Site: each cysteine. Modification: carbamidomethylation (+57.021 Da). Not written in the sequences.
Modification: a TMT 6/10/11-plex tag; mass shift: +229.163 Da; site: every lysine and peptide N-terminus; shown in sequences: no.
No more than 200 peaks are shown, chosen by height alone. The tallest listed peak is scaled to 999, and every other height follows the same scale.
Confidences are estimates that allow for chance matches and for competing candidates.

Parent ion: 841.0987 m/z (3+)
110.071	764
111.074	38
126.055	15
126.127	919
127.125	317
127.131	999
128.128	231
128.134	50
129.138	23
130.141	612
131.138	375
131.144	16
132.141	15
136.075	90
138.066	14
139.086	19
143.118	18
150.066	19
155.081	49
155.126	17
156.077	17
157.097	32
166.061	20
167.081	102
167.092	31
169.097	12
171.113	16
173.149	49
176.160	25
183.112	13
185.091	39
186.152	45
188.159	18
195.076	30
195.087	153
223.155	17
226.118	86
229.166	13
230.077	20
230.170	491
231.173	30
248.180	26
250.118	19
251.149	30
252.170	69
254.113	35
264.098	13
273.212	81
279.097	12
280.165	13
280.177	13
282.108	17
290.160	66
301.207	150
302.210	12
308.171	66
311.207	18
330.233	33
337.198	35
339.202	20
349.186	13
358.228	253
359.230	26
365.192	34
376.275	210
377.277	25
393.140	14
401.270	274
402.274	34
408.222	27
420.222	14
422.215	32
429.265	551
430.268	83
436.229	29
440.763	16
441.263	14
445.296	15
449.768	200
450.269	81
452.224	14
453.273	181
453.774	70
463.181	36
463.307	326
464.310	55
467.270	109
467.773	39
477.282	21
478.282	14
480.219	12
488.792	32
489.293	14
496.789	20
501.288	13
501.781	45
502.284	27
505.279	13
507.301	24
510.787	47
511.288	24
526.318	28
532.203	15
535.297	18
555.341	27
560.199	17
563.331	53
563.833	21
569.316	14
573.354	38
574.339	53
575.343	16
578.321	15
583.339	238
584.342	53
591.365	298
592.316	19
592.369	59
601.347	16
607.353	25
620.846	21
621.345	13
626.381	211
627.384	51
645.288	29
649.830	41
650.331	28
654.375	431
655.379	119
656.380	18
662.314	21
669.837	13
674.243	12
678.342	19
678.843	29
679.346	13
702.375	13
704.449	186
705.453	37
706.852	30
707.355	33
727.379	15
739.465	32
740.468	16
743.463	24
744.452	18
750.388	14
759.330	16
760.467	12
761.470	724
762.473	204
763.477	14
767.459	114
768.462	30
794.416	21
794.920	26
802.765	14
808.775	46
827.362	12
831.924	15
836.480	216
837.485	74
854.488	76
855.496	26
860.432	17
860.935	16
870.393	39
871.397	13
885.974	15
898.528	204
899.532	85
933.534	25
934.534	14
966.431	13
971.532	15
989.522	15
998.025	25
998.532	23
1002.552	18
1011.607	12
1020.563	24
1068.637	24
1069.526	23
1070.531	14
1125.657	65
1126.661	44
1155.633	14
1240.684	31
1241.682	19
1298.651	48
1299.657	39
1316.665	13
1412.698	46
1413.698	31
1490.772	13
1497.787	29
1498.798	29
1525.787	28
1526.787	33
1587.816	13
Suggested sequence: AGAPGALS[Phospho]PSYDGGLHGLQSK (confidence 0.95)
Molecular formula: C102[13C]8H176N27[15N]2O36P
Error: -1.5 ppm
Protein's organism: Homo sapiens
Ions assigned:
110.071 → imm H
111.074 → imm H 13C
126.127 → tag reporter
127.125 → tag reporter
127.131 → tag reporter
128.128 → tag reporter
128.134 → tag reporter
129.138 → tag reporter
130.141 → tag reporter
131.138 → tag reporter
131.144 → tag reporter
132.141 → tag reporter 13C
136.075 → imm Y
143.118 → int. GL-CO
155.081 → int. PG
157.097 → int. PS-CO
167.081 → int. PS-H2O
167.092 → int. HG-CO
169.097 → int. AP
171.113 → int. GL
185.091 → int. PS
195.087 → int. HG
223.155 → y2-H2O++
226.118 → int. GAP
230.077 → int. DGG
230.170 → cleaved tag
231.173 → cleaved tag 13C
251.149 → int. LH
273.212 → a1
279.097 → int. YD
301.207 → b1
302.210 → b1 13C
308.171 → int. GLH
330.233 → a2
339.202 → int. PGAL
358.228 → b2
359.230 → b2 13C
365.192 → int. GGLH
376.275 → y1
377.277 → y1 13C
393.140 → int. YDGG
401.270 → a3
402.274 → a3 13C
429.265 → b3
430.268 → b3 13C
436.229 → int. HGLQ
440.763 → y6-H2O++
441.263 → y6-H2O++ 13C
445.296 → y2-H2O
449.768 → y6++
450.269 → y6++ 13C
463.181 → int. PSYD
463.307 → y2
464.310 → y2 13C
526.318 → b4
555.341 → a5
563.331 → y9++
563.833 → y9++ 13C
573.354 → y3-H2O
574.339 → y3-NH3
575.343 → y3-NH3 13C
583.339 → b5
584.342 → b5 13C
591.365 → y3
592.369 → y3 13C
620.846 → y10++
621.345 → y10++ 13C
626.381 → a6
627.384 → a6 13C
654.375 → b6
655.379 → b6 13C
656.380 → b6 13C2
702.375 → y11++
704.449 → y4
705.453 → y4 13C
739.465 → a7
740.468 → a7 13C
743.463 → y5-H2O
761.470 → y5
762.473 → y5 13C
763.477 → y5 13C2
767.459 → b7
768.462 → b7 13C
794.416 → y13++
794.920 → y13++ 13C
831.924 → b16-H3PO4++
836.480 → b8-H3PO4
837.485 → b8-H3PO4 13C
860.432 → b17-H3PO4++
860.935 → b17-H3PO4++ 13C
898.528 → y6
899.532 → y6 13C
933.534 → b9-H3PO4
934.534 → b9-H3PO4 13C
998.025 → y18-H3PO4++
998.532 → y18-H3PO4++ 13C
1011.607 → y7
1020.563 → b10-H3PO4
1068.637 → y8
1125.657 → y9
1126.661 → y9 13C
1240.684 → y10
1241.682 → y10 13C
1298.651 → b12-H3PO4
1299.657 → b12-H3PO4 13C
1412.698 → b14-H3PO4
1413.698 → b14-H3PO4 13C
1490.772 → y12
1525.787 → b15-H3PO4
1526.787 → b15-H3PO4 13C
1587.816 → y13

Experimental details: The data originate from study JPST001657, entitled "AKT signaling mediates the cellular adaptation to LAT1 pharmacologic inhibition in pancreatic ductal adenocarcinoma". Derived from Homo sapiens. Digested with trypsin. Note that the instrument was Q Exactive.